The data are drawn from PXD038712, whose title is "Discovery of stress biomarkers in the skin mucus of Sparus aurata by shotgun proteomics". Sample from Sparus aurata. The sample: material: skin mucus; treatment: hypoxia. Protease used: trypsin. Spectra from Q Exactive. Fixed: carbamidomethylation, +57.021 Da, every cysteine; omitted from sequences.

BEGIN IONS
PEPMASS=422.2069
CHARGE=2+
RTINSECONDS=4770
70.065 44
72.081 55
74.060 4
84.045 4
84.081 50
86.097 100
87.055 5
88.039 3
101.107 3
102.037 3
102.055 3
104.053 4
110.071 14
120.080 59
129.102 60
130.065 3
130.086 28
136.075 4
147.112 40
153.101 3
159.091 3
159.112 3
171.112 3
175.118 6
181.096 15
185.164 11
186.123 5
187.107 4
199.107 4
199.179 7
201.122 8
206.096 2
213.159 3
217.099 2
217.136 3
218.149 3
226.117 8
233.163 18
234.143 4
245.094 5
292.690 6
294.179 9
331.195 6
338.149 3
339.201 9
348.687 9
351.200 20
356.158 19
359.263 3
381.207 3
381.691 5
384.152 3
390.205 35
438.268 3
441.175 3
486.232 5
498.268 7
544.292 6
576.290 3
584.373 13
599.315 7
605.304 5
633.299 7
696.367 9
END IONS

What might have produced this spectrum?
{"M[Oxidation]PTFGFK": 0.99}

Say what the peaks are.
70.07: imm. P, 74.06: imm. T, 84.08: imm. K-NH3, 101.11: imm. K, 104.05: imm. M, 120.08: imm. F, 129.10: y1-H2O, 130.09: y1-NH3, 147.11: y1, 181.10: b2-CH4SO, 217.10: a2, 245.09: b2, 294.18: y2, 348.69: y6++, 351.20: y3, 390.21: p-CH4SO++, 486.23: b5-CH4SO, 498.27: y4, 599.32: y5, 633.30: b6-CH4SO, 696.37: y6

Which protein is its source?
AHNAK nucleoprotein (AHNAK, A0A671VWS5), residues 763 to 769.